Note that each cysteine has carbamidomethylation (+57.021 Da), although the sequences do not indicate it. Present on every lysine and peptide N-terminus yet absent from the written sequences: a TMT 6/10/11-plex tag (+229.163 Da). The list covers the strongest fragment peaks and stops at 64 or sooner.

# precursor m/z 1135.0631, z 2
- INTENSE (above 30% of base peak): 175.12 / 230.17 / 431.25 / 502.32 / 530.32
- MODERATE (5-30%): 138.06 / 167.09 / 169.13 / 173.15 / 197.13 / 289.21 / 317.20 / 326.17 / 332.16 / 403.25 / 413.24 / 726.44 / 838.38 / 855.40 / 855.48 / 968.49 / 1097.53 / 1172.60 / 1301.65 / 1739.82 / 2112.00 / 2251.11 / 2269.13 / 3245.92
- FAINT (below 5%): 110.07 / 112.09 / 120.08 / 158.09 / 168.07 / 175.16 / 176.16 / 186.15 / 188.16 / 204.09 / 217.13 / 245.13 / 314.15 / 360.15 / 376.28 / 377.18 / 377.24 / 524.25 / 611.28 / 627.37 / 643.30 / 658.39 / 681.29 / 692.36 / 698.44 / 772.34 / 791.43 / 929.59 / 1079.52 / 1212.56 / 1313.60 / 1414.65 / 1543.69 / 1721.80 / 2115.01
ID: SNVPVETTDEIPFSFSDR
ID confidence: firm, 99%
PTMs: only the fixed ones; Error: +0.2 ppm; Bond coverage: 15 of 17; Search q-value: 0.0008; From protein: Mucosa-associated lymphoid tissue lymphoma translocation protein 1 (MALT1, Q9UDY8)
Fragment ions: 175.12 = y1; 377.18 = y3; 524.25 = y4; 611.28 = y5; 855.40 = y7; 968.49 = y8; 1097.53 = y9; 1212.56 = y10; 1313.60 = y11; 1414.65 = y12; 1543.69 = y13; 1739.82 = y15; 317.20 = b1; 431.25 = b2; 530.32 = b3; 627.37 = b4; 726.44 = b5; 855.48 = b6; 1172.60 = b9; 1301.65 = b10; 158.09 = y1-NH3; 360.15 = y3-NH3; 838.38 = y7-NH3; 1079.52 = y9-H2O; 1721.80 = y15-H2O; 413.24 = b2-H2O; 289.21 = a1; 403.25 = a2; 502.32 = a3; 698.44 = a5; 2269.13 = p; 169.13 = int(VP-CO); 197.13 = int(VP); 217.13 = int(PF-CO); 245.13 = int(PF); 314.15 = int(PFS-H2O); 326.17 = int(PVE); 332.16 = int(PFS); 643.30 = int(PVETTD); 681.29 = int(PFSFSD); 112.09 = R-NH3 immonium; 120.08 = F immonium; 230.17 = intact tag

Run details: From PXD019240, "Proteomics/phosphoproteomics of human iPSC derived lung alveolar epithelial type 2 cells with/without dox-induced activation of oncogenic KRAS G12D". Sample origin: Homo sapiens. The sample: strain: iPSC line with NKX2-1 GFP and SFTPC tdTomato reporters; material: iPSC-derived alveolar epithelial type 2 cells; genotype: doxycycline-inducible KRAS G12D in AAVS1; extract: whole proteome; tmt mix: doxycycline vs vehicle. The proteins underwent trypsin digestion. Mass spectrometer: Q Exactive HF-X. Charge deconvolution was applied to those fragments whose charge was readable.